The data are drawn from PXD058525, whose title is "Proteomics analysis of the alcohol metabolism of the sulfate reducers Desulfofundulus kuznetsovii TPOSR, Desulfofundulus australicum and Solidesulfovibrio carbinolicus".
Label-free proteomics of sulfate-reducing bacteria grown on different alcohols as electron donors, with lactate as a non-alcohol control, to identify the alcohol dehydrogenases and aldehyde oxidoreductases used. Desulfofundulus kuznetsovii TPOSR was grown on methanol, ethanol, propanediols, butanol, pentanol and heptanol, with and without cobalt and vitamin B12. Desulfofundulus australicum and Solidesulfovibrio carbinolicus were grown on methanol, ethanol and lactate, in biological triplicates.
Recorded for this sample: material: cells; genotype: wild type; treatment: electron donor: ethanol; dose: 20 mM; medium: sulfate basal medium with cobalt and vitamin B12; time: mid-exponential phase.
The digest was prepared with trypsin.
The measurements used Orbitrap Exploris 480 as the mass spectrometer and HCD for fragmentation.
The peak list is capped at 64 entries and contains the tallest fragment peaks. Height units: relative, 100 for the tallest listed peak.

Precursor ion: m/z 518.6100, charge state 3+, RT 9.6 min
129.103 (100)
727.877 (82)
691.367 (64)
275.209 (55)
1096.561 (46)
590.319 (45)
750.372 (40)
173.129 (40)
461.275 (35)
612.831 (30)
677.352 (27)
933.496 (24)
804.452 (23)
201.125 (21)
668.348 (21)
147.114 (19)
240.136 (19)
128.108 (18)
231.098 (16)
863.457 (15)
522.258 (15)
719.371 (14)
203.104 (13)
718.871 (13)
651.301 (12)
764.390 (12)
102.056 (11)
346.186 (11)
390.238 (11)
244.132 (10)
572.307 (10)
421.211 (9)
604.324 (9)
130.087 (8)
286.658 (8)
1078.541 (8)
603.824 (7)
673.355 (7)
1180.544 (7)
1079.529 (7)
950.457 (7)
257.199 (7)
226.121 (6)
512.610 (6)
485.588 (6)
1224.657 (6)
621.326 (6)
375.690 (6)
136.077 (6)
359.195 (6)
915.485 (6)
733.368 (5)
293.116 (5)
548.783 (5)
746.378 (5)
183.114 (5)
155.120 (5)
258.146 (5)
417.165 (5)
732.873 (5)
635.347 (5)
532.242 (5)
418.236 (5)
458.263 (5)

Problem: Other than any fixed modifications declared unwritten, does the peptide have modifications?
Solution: The answer is no.

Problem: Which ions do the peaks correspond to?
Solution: 147.114 is y_1 +K | 275.209 is y_2 +K | 390.238 is y_3 +D | 461.275 is y_4 +A | 590.319 is y_5 +E | 691.367 is y_6 +T | 346.186 is y_6++ | 804.452 is y_7 +L | 933.496 is y_8 +E | 1096.561 is y_9 +Y | 548.783 is y_9++ | 1224.657 is y_10 +K | 612.831 is y_10++ | 677.352 is y_11++ +E | 727.877 is y_12++ +T | 485.588 is y_12+++ | 201.125 is b_2 +VT | 458.263 is b_4 +EK | 621.326 is b_5 +Y | 750.372 is b_6 +E | 375.690 is b_6++ | 863.457 is b_7 +L | 129.103 is y_1-H2O | 130.087 is y_1-NH3 | 257.199 is y_2-H2O | 572.307 is y_5-H2O | 286.658 is y_5-H2O++ | 673.355 is y_6-H2O | 915.485 is y_8-H2O | 1078.541 is y_9-H2O | 1079.529 is y_9-NH3 | 603.824 is y_10-H2O++ | 604.324 is y_10-NH3++ | 668.348 is y_11-H2O++ | 718.871 is y_12-H2O++ | 183.114 is b_2-H2O | 173.129 is a_2 | 512.610 is parent-H2O+++ | 203.104 is internal TE-CO | 231.098 is internal TE | 240.136 is internal EK-H2O | 244.132 is internal DK | 258.146 is internal EK | 293.116 is internal YE | 359.195 is internal TEK | 417.165 is internal TEAD | 421.211 is internal EKY | 522.258 is internal TEKY | 102.056 is Imm-E | 136.077 is Imm-Y | 719.371 is y_12-H2O++ 13C

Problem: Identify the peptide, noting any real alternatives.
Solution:
1. VTEKYELTEADKK	0.99